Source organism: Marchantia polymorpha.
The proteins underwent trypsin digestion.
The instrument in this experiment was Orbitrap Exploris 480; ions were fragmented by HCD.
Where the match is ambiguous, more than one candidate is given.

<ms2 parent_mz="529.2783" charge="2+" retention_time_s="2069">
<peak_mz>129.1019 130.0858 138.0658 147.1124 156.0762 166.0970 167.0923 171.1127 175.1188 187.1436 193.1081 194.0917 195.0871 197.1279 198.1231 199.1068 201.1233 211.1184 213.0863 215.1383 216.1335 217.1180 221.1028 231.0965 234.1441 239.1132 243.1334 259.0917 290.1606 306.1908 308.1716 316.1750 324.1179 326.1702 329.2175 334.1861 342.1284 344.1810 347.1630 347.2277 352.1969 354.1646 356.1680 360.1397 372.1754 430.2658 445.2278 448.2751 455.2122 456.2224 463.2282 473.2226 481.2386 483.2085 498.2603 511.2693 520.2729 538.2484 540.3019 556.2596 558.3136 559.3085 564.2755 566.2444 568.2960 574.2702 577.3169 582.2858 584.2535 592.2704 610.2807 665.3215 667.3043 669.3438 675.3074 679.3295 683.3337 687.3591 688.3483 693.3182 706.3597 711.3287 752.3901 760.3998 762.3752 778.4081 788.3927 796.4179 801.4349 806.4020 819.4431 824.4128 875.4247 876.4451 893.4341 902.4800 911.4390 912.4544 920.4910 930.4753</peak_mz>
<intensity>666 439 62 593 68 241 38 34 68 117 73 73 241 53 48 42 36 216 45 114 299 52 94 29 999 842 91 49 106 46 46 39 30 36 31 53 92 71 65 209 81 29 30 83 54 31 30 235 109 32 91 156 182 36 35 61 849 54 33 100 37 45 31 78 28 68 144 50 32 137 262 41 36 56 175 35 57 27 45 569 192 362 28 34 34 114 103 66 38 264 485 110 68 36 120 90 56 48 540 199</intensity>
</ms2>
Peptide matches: {"HTLEETLSK": "confident, 99%"}
Chemical formula: C45H76N12O17
Calculated mass: 1056.5451 Da
Error: -2.9 ppm
Share of listed intensity explained: 78%
Protein: Uncharacterized protein (AXG93_163s1270, A0A176VCA7)
Residues: 1154-1162
Taxon: Marchantia polymorpha
Order not fixed by the main ion series: none
Identified fragments: 129.10 = y1-H2O, 130.09 = y1-NH3, 147.11 = y1, 187.14 = int. TL-CO, 197.13 = int. TL-H2O, 201.12 = int. LS, 211.12 = a2, 213.09 = int. ET-H2O, 215.14 = int. TL, 216.13 = y2-H2O, 217.12 = y2-NH3, 221.10 = b2-H2O, 231.10 = int. ET, 234.14 = y2, 239.11 = b2, 243.13 = int. LE, 259.09 = int. EE, 326.17 = int. TLE-H2O, 329.22 = y3-H2O, 334.19 = b3-H2O, 342.13 = int. EET-H2O, 344.18 = int. TLE, 347.16 = b6-H2O++, 347.23 = y3, 352.20 = b3, 354.16 = int. LEE-H2O, 356.17 = b6++, 360.14 = int. EET, 372.18 = int. LEE, 430.27 = y4-H2O, 448.28 = y4, 456.22 = b8++, 463.23 = b4-H2O, 473.22 = int. TLEE, 481.24 = b4, 520.27 = precursor-H2O++, 559.31 = y5-H2O, 577.32 = y5, 582.29 = a5, 592.27 = b5-H2O, 610.28 = b5, 683.33 = a6, 688.35 = y6-H2O, 693.32 = b6-H2O, 706.36 = y6, 711.33 = b6, 796.42 = a7, 801.43 = y7-H2O, 806.40 = b7-H2O, 819.44 = y7, 824.41 = b7, 893.43 = b8-H2O, 902.48 = y8-H2O, 911.44 = b8, 920.49 = y8